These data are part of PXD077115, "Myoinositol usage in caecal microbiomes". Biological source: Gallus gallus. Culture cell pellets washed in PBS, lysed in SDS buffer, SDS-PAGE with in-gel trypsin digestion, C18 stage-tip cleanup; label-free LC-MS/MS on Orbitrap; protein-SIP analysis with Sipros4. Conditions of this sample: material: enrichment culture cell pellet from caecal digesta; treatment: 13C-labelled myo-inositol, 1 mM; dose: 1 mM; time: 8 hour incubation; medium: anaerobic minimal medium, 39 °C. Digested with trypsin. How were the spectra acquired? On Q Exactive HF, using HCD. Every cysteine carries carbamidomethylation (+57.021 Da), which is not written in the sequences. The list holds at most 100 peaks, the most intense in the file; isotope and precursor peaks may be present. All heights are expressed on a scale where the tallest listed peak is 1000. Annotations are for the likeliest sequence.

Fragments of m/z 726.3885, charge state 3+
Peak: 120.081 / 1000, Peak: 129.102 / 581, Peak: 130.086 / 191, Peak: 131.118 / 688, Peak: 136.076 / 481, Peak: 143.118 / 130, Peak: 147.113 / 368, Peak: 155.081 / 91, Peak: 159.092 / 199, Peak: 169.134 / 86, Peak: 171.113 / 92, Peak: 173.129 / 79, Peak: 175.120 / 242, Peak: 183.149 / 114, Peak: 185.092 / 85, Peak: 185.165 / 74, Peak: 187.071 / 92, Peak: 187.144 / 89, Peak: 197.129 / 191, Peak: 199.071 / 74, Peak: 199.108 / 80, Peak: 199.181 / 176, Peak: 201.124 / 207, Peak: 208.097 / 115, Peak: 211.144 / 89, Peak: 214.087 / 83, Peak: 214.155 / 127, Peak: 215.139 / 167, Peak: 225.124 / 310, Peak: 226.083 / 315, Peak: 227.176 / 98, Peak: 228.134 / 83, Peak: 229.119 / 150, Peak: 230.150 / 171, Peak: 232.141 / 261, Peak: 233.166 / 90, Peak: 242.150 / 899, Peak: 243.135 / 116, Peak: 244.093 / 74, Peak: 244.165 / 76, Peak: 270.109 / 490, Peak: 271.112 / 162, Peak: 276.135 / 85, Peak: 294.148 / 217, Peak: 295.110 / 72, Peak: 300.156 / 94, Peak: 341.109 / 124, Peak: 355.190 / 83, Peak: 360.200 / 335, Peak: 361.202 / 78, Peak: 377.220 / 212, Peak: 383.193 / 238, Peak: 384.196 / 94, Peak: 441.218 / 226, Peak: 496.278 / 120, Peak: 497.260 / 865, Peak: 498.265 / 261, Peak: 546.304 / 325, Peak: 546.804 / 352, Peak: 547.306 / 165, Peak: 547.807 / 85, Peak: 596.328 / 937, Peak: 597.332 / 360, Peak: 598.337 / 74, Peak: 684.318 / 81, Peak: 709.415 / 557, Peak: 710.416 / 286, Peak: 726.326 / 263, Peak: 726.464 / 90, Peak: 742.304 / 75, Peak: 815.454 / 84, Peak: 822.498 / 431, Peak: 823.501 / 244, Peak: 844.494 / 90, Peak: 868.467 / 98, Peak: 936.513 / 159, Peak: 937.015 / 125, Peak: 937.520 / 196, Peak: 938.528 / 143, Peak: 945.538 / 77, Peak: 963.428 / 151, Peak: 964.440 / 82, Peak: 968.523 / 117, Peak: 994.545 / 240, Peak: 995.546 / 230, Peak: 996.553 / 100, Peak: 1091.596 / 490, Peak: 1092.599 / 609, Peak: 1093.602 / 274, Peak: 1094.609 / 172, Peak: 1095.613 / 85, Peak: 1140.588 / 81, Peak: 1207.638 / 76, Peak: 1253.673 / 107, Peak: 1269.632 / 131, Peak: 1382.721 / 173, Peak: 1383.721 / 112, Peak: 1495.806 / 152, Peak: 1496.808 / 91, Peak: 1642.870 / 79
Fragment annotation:
immonium F	120.081
y1-H2O	129.102
y1-NH3	130.086
y1	147.113
a2	214.155
b2-NH3	225.124
y2-CH4SO	230.150
b2	242.150
y2	294.148
y3-CH4SO	377.220
y3	441.218
Interpretation: LQLEGEIEALREELIFM(ox)K (highly likely, 90%)
Mass error: -0.6 ppm | Share of listed intensity explained: 20% | Bonds covered: 4 of 17 | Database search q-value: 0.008 | Species: Gallus gallus | Precursor neutral mass: 2176.144 Da | Order not fixed by the main ion series: L1-Q2, L3-I15